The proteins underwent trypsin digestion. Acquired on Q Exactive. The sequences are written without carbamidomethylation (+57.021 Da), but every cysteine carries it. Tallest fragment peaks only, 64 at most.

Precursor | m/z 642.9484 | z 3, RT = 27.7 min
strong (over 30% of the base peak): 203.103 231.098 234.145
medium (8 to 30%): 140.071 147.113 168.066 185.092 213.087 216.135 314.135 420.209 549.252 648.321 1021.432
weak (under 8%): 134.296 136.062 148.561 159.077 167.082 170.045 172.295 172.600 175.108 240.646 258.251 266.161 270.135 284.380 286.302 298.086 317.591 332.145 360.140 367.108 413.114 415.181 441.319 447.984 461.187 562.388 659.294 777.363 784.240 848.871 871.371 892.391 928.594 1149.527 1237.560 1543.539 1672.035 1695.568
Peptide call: TETTEESKEDEVEGESK - confident, 99%
Modifications: none | Matched intensity: 69% | Bonds covered: 11 of 16 | Observed mass: 1925.823 Da | Peptide ends: one end was not made by the enzyme | Order taken from the database: T1-E2, T4-S7, G14-E15
Ions assigned:
  147.113 y1
  203.103 a2
  213.087 b2-18
  216.135 y2-18
  231.098 b2
  234.145 y2
  314.135 b3-18
  332.145 b3
  360.140 int TEE
  415.181 b4-18
  420.209 y4
  461.187 int ETTE
  549.252 y5
  648.321 y6
  777.363 y7
  848.871 y15^2
  892.391 y8
  1021.432 y9
  1149.527 y10